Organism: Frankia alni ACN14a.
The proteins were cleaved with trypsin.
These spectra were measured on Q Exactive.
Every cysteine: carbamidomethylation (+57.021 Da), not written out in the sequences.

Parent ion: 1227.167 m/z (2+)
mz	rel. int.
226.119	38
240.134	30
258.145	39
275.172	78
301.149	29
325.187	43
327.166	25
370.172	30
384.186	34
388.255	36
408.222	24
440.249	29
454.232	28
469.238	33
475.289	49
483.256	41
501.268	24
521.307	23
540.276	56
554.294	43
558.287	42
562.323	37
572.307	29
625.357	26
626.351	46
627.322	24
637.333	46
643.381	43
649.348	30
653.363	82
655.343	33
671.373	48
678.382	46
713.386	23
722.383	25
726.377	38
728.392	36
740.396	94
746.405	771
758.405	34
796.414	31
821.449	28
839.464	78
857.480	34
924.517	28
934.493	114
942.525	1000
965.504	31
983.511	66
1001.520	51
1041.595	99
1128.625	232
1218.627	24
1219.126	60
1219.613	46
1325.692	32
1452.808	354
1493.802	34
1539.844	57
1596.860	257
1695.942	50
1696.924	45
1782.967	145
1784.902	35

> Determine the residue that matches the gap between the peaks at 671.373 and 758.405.
Peak-to-peak difference 87.032; matches serine (S), residue mass 87.032.

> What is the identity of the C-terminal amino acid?
Lysine, written K.

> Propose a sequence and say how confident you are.
LGSLSGGVSVGSPQVSVPVPSSSIGAK [0.99]

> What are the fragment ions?
y3+ at 275.172, y4+ at 388.255, y5+ at 475.289, y6+ at 562.323, y7+ at 649.348, y8+ at 746.405, y10+ at 942.525, y11+ at 1041.595, y12+ at 1128.625, y14++ at 678.382, y15+ at 1452.808, y16+ at 1539.844, y17+ at 1596.860, y18+ at 1695.942, y19+ at 1782.967, b3+ at 258.145, b7+ at 572.307, b8+ at 671.373, b9+ at 758.405, b10+ at 857.480, b12+ at 1001.520, b15+ at 1325.692, y8-H2O+ at 728.392, y10-H2O+ at 924.517, b3-H2O+ at 240.134, b5-H2O+ at 440.249, b7-H2O+ at 554.294, b8-H2O+ at 653.363, b9-H2O+ at 740.396, b10-H2O+ at 839.464, b12-H2O+ at 983.511, b17-H2O+ at 1493.802, a8+ at 643.381, internal PQ at 226.119, internal SGGV at 301.149, internal PQV at 325.187, internal GSPQ at 370.172

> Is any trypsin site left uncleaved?
Missed sites: 0.

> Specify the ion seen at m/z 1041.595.
The identity of the m/z 1041.595 peak is y11+: the last 11 residues (VPVPSSSIGAK), charge 1+.

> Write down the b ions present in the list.
b3, b7, b8, b9, b10, b12 and b15.